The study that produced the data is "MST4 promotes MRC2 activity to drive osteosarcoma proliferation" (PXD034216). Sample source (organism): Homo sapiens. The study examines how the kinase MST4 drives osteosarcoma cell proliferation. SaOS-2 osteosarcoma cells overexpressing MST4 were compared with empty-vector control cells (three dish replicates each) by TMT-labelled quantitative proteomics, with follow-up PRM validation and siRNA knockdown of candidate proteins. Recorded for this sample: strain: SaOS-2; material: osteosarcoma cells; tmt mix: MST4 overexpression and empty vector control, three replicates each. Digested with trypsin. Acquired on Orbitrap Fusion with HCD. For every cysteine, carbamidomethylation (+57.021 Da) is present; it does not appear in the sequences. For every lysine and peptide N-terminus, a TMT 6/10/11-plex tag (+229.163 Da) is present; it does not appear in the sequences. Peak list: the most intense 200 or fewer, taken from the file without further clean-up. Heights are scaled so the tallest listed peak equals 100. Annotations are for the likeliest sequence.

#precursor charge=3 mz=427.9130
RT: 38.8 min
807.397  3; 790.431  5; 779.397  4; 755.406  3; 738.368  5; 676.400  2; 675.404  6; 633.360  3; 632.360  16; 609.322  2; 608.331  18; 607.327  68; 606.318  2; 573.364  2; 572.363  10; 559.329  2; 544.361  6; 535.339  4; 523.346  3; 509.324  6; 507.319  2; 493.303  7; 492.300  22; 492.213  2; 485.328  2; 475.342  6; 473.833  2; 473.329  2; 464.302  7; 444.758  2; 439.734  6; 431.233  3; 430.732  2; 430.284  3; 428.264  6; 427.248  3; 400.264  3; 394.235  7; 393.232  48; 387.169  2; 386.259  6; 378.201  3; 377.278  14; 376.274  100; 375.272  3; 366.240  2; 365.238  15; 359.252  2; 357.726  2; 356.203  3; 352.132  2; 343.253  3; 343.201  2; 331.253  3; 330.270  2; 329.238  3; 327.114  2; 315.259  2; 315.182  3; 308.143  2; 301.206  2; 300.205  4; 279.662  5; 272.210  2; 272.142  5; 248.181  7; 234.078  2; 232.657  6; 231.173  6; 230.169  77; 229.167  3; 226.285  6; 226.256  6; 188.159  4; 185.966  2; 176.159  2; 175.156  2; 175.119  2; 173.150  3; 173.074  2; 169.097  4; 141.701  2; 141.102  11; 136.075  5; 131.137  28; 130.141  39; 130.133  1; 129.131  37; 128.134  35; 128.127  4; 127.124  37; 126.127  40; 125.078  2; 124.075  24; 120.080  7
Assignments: 376.27 (y1); 475.34 (y2); 544.36 (y3); 675.40 (y4); 790.43 (y5); 393.23 (b1); 492.30 (b2); 607.33 (b3); 738.37 (b4); 365.24 (a1); 464.30 (a2); 141.10 (internal S[-18.0106]V-CO); 169.10 (internal S[-18.0106]V); 136.08 (immonium Y); 230.17 (intact tag); 126.13 (reporter); 127.12 (reporter); 128.13 (reporter); 128.13 (reporter); 129.13 (reporter); 130.13 (reporter); 130.14 (reporter); 131.14 (reporter); 231.17 (intact tag isotope); 366.24 (a1 isotope); 377.28 (y1 isotope); 394.24 (b1 isotope); 493.30 (b2 isotope); 608.33 (b3 isotope)
Ranked matches:
- YVDMS[-18.0106]VK (fairly high)
Molecular formula: C53[13C]8H98N10[15N]2O15S
Mass error: -2.5 ppm
Share of listed intensity explained: 73%
Backbone bonds with an ion: 6 of 6
Protein match: ATP synthase peripheral stalk subunit OSCP, mitochondrial (ATP5PO, P48047)
Protein's organism: Homo sapiens
Precursor neutral mass: 1280.717 Da
Order not shown by the fragments: none